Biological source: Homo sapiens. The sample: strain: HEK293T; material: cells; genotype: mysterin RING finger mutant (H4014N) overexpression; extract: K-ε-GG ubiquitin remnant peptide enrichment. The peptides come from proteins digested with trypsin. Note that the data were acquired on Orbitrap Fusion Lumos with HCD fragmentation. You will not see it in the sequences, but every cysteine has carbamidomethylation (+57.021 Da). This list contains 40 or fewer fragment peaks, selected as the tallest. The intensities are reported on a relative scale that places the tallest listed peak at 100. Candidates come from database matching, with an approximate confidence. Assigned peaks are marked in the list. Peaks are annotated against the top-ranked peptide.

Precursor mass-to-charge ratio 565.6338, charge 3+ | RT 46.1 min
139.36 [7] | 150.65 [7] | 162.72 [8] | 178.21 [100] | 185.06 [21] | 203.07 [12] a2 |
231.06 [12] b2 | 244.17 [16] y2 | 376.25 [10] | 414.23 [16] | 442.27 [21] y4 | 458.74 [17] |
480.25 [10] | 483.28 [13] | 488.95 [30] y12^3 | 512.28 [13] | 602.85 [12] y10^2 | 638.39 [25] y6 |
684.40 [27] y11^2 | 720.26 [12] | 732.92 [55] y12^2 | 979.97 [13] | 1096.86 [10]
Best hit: DDPYRPAK[+114.0429]PVPTPK
Conf.: fairly confident, 90%
Runners-up: nothing close
Share of listed intensity explained: 45%
Backbone bonds with an ion: 6 of 13
Protein match: Serine/threonine-protein kinase RIO3 (RIOK3, O14730)
Location: 139-152
Species: Homo sapiens
Observed mass: 1693.880 Da